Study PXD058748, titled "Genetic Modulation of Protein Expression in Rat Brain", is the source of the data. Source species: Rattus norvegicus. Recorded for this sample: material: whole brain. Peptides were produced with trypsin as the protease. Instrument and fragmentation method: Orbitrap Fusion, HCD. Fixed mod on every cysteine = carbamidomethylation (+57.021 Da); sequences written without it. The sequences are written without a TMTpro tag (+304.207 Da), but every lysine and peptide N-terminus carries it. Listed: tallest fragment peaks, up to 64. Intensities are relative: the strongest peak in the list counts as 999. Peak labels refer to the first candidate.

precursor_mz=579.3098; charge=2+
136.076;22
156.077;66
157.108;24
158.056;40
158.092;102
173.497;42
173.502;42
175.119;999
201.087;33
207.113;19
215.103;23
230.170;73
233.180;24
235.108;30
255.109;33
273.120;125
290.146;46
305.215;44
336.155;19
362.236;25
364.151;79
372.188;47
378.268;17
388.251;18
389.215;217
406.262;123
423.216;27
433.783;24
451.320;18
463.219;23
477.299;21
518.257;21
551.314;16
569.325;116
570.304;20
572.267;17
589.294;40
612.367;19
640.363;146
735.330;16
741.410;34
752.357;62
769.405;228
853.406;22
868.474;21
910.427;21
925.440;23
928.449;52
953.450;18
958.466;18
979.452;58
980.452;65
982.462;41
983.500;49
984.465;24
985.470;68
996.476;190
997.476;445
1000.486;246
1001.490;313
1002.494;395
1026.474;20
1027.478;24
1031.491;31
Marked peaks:
| m/z | ion |
|---|---|
| 175.119 | y1 |
| 290.146 | y2 |
| 389.215 | y3 |
| 518.257 | y4 |
| 589.294 | y5 |
| 752.357 | y6 |
| 406.262 | b1 |
| 569.325 | b2 |
| 640.363 | b3 |
| 769.405 | b4 |
| 868.474 | b5 |
| 983.500 | b6 |
| 157.108 | y1-18 |
| 158.092 | y1-17 |
| 273.120 | y2-17 |
| 372.188 | y3-17 |
| 572.267 | y5-17 |
| 735.330 | y6-17 |
| 551.314 | b2-18 |
| 378.268 | a1 |
| 612.367 | a3 |
| 741.410 | a4 |
| 570.304 | parent-18^2 |
| 201.087 | int. AE |
| 207.113 | int. YA-28 |
| 215.103 | int. VD |
| 235.108 | int. YA |
| 364.151 | int. YAE |
| 463.219 | int. YAEV |
| 136.076 | imm. Y |
| 305.215 | whole tag |
Call: TYAEVDR
ID confidence: 99%
PTMs: only the fixed ones
Formula: C44[13C]7H81N11[15N]2O17
Error: +0.1 ppm
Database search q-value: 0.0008
Precursor neutral mass: 1156.605 Da